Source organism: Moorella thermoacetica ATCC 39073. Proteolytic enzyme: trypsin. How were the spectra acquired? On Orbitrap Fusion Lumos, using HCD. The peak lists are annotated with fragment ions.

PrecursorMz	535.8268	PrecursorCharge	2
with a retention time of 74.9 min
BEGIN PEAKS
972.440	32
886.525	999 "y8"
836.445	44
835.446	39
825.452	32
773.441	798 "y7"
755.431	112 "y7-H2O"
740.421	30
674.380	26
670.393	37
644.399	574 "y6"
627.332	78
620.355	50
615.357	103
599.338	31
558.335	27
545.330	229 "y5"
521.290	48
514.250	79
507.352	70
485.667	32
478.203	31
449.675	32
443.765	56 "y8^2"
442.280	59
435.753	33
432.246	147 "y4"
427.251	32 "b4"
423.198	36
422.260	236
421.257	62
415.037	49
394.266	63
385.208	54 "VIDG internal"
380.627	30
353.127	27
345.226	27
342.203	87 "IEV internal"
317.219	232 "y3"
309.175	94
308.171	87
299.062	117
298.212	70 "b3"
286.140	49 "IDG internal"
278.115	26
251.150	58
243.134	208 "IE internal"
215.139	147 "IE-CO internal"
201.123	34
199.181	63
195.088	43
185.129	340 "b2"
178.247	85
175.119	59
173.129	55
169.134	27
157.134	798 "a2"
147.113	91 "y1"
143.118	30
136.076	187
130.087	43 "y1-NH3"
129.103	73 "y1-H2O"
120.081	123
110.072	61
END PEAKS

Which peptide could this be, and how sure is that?
AIIEVIDGIK, 0.99
Likely co-fragmented peptide: HGGIVGVFGYGGGVIGR/3 at m/z 534.62, with y1 175.119, b2 195.088, y3 345.226, y6 558.335, y7 615.357, b7 620.355, y9 835.446